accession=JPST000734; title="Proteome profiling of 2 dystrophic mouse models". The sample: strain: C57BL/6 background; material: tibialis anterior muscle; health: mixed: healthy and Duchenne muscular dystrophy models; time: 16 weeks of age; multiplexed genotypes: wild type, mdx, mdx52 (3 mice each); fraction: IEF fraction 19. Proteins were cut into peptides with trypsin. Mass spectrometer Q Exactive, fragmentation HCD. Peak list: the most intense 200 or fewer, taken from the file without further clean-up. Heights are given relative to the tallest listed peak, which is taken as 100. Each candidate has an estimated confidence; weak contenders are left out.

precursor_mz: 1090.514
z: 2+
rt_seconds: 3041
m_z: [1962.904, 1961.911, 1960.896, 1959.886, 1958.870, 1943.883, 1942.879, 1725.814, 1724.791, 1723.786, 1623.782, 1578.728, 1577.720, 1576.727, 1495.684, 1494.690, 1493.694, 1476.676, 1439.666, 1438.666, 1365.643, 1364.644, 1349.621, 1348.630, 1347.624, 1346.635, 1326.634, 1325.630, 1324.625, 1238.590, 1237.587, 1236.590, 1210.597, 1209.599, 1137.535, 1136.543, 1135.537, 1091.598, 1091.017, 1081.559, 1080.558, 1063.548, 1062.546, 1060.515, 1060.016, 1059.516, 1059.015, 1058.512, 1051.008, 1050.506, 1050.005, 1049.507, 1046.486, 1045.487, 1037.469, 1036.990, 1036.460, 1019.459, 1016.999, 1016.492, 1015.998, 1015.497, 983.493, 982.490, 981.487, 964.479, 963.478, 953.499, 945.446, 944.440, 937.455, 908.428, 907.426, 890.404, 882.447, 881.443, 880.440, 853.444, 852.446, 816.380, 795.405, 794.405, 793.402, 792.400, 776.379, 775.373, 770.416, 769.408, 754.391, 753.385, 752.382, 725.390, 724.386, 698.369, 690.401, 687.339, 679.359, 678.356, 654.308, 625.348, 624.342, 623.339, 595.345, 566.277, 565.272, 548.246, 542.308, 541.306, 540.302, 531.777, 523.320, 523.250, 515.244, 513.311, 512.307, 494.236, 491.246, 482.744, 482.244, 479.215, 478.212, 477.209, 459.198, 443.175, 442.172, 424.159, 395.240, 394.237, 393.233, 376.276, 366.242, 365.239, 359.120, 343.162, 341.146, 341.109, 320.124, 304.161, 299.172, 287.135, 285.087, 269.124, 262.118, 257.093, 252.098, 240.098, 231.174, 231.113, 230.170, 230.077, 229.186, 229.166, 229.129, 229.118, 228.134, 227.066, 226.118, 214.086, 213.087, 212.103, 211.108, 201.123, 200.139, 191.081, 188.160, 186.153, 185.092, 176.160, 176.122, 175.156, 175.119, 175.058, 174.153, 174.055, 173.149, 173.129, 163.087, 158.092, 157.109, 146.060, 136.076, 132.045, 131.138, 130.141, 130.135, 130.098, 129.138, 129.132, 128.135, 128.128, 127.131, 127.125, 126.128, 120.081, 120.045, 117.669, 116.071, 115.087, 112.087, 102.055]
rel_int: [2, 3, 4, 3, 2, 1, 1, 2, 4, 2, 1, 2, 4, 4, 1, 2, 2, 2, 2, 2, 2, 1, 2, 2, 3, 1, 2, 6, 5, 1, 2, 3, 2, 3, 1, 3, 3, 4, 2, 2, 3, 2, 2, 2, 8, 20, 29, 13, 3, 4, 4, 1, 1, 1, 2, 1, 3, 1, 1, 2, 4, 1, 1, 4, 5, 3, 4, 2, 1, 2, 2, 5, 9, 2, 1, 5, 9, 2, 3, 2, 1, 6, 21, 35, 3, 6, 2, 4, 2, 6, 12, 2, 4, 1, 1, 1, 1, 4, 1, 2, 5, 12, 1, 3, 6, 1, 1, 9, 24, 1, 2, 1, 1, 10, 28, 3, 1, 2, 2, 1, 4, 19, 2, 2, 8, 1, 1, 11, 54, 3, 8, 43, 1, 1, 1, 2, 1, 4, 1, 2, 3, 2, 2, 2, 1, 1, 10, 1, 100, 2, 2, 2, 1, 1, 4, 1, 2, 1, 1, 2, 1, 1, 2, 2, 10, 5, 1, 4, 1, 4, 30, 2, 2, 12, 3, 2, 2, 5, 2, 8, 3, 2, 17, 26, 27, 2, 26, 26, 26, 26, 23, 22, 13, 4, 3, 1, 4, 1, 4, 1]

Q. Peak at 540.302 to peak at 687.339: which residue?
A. The two peaks differ by 147.037; this matches methionine (M) with oxidation, residue mass 147.035.

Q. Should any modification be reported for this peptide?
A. Affirmative: a TMT 6/10/11-plex tag on the N-terminus, oxidation on M3 and oxidation to kynurenine on W13.

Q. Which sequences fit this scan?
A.
1. [TMT6plex]-YFM[Oxidation]EQTVEDNLAW[Trp->Kynurenin]ER: 90%

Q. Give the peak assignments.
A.
mz,ion
230.170,cleaved tag
393.233,b1
365.239,a1
792.400,y6
175.119,y1
1059.015,p-CH4SO++ isotope
512.307,a2
130.135,reporter ion
129.132,reporter ion
129.138,reporter ion
130.141,reporter ion
128.128,reporter ion
128.135,reporter ion
540.302,b2
127.131,reporter ion
127.125,reporter ion
793.402,y6 isotope
1059.516,p-CH4SO++ 2nd isotope
477.209,y3-NH3
131.138,reporter ion
126.128,reporter ion
1058.512,p-CH4SO++
623.339,b3-CH4SO
752.382,b4-CH4SO
394.237,b1 isotope
513.311,a2 isotope
231.174,cleaved tag isotope
541.306,b2 isotope
907.426,y7
880.440,b5-CH4SO
1060.016,p-CH4SO++ 3rd isotope
366.242,a1 isotope
794.405,y6 2nd isotope
753.385,b4-CH4SO isotope
775.373,y6-NH3
1325.630,b9-CH4SO isotope
565.272,y4
981.487,b6-CH4SO
1324.625,b9-CH4SO
908.428,y7 isotope
624.342,b3-CH4SO isotope
158.092,y1-NH3
881.443,b5-CH4SO isotope
982.490,b6-CH4SO isotope
478.212,y3-NH3 isotope
1576.727,y13-CH4SO
228.134,NL internal
1577.720,y13-CH4SO isotope
112.087,immonium R-NH3
304.161,y2
678.356,y5
120.081,immonium F
494.236,y3
1135.537,y9
1080.558,b7-CH4SO
1036.460,y8
136.076,immonium Y
1136.543,y9 isotope
1209.599,b8-CH4SO
1347.624,y11-NH3
566.277,y4 isotope
1236.590,y10
776.379,y6-NH3 isotope
200.139,NL-CO internal
1237.587,y10 isotope
157.109,y1-H2O
1439.666,b10-CH4SO isotope
1348.630,y11-NH3 isotope
1081.559,b7-CH4SO isotope
1494.690,y12 isotope
287.135,y2-NH3
1493.694,y12
341.109,EDN-H2O internal
1326.634,b9-CH4SO 2nd isotope
230.077,DN internal
1037.469,y8 isotope
944.440,b5
1438.666,b10-CH4SO
262.118,AW[Trp->Kynurenin] internal
1578.728,y13-CH4SO 2nd isotope
1365.643,y11 isotope
816.380,b4
754.391,b4-CH4SO 2nd isotope
1210.597,b8-CH4SO isotope
1723.786,y14-CH4SO
890.404,y7-NH3
625.348,b3-CH4SO 2nd isotope
173.129,TV-CO internal
1046.486,b6 isotope
395.240,b1 2nd isotope
299.172,NLA internal
102.055,immonium E
359.120,EDN internal
882.447,b5-CH4SO 2nd isotope
176.122,y1 isotope
1364.644,y11
548.246,y4-NH3
1495.684,y12 2nd isotope
1045.487,b6
679.359,y5 isotope
211.108,VE-H2O internal
320.124,W[Trp->Kynurenin]E internal
1238.590,y10 2nd isotope
795.405,y6 3rd isotope
542.308,b2 2nd isotope
1346.635,y11-H2O
479.215,y3-NH3 2nd isotope
229.118,VE internal
983.493,b6-CH4SO 2nd isotope
945.446,b5 isotope
201.123,TV internal
687.339,b3
343.162,DNL internal

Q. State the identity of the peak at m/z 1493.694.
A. Ion: y12. m/z: 1493.694. Corresponds to the last 12 residues (EQTVEDNLAWER), charge 1+.

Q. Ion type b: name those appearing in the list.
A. b1, b2, b3, b4, b5 and b6.

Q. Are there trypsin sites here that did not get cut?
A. None.

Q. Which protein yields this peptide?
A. Myomesin 2 (Myom2, Q14BI5), residues 129 to 143.